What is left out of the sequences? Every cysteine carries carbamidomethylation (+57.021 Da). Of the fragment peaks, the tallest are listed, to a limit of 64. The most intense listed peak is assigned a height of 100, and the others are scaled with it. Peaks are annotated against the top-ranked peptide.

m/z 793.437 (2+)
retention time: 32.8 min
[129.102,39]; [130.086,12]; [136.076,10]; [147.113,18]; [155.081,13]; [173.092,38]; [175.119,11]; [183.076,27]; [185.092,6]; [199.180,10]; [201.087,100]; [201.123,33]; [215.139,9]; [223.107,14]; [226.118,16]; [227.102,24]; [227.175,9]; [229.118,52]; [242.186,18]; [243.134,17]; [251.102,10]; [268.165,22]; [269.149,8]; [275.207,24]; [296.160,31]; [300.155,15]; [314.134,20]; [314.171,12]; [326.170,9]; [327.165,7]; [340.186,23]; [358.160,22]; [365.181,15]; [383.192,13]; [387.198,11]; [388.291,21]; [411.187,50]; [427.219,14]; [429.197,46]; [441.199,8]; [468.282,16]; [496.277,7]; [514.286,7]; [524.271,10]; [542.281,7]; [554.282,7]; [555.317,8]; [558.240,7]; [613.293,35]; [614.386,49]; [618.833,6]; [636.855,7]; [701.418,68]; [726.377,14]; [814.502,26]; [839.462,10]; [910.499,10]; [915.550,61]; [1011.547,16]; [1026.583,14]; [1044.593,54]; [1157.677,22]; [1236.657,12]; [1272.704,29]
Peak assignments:
201.09,b2
701.42,y6
915.55,y8
1044.59,y9
229.12,internal-ID
411.19,b4-H2O
614.39,y5
429.20,b4
129.10,y1-H2O
173.09,a2
201.12,internal-IS
296.16,b3-H2O
1272.70,y11
183.08,b2-H2O
814.50,y7
275.21,y2
227.10,internal-PE
340.19,internal-PEL
1157.68,y10
358.16,internal-DLE
388.29,y3
314.13,internal-SPE
147.11,y1
242.19,internal-LK
243.13,internal-LE
468.28,internal-PELK
300.16,internal-AID
427.22,internal-ISPE
1026.58,y9-H2O
314.17,b3
130.09,y1-NH3
524.27,b5-H2O
215.14,internal-TI
542.28,b5
514.29,y9-NH3²⁺
636.86,y11²⁺
185.09,internal-SP
Possible identities:
1. EAIDLETISPELKK	near certain, 99%
Mods: none
Formula: C70H120N16O25
From protein: DUF3069 domain-containing protein (VSAL_II0586, B6ERK7)
Organism: Aliivibrio salmonicida

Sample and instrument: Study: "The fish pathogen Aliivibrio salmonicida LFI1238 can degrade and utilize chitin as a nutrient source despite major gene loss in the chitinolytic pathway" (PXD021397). The analysed material came from Aliivibrio salmonicida LFI1238. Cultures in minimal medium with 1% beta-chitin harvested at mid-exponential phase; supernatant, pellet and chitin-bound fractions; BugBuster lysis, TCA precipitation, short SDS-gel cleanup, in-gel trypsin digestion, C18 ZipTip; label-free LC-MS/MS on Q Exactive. The proteins were cleaved with trypsin. Mass spectrometer Q Exactive, fragmentation HCD.